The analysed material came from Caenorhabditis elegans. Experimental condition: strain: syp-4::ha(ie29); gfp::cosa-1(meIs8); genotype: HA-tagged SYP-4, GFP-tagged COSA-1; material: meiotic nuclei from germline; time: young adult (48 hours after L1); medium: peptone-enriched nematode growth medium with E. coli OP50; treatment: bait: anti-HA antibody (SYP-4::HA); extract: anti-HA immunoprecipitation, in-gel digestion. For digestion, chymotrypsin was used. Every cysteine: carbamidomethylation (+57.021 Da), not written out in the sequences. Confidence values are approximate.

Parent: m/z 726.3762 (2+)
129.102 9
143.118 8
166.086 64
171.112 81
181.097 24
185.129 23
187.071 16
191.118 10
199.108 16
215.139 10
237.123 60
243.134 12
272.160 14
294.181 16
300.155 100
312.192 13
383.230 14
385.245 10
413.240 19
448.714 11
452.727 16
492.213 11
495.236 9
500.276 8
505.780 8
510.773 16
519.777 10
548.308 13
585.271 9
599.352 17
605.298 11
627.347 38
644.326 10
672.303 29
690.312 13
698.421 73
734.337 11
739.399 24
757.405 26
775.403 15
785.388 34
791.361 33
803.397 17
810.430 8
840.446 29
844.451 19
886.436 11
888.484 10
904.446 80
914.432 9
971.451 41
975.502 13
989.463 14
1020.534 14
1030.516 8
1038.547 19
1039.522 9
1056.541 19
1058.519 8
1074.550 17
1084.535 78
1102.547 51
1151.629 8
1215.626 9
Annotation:
m/z 300.16: b(3)
m/z 171.11: b(2)
m/z 904.45: b(8)
m/z 1084.54: b(10)-18
m/z 166.09: y(1)
m/z 237.12: y(2)
m/z 1102.55: b(10)
m/z 840.45: b(8)-64
m/z 757.41: b(7)
m/z 739.40: b(7)-18
m/z 181.10: PT-18 internal
m/z 185.13: IA internal
m/z 1038.55: b(10)-64
m/z 413.24: b(4)
m/z 1074.55: a(10)
m/z 187.07: GE internal
m/z 452.73: b(8)(2+)
m/z 199.11: PT internal
m/z 294.18: PTI-18 internal
m/z 272.16: a(3)
m/z 383.23: PTIA internal
m/z 312.19: PTI internal
m/z 548.31: y(5)
m/z 243.13: EL internal
m/z 492.21: SKEM[Oxidation] internal
m/z 886.44: b(8)-18
m/z 215.14: TI internal
m/z 888.48: y(8)-64
m/z 385.25: a(4)
m/z 1039.52: y(9)
m/z 1215.63: b(11)
m/z 1151.63: b(11)-64
m/z 143.12: a(2)
m/z 500.28: b(5)
Possible identities: {"IGELSKEM[Oxidation]PTIAF": 0.99}
Calculated mass: 1450.7378 Da
Error: +0.1 ppm
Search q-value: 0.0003
Source protein: Nucleolar GTP-binding protein 2 (ngp-1, Q9XXN4)
Location: 284-296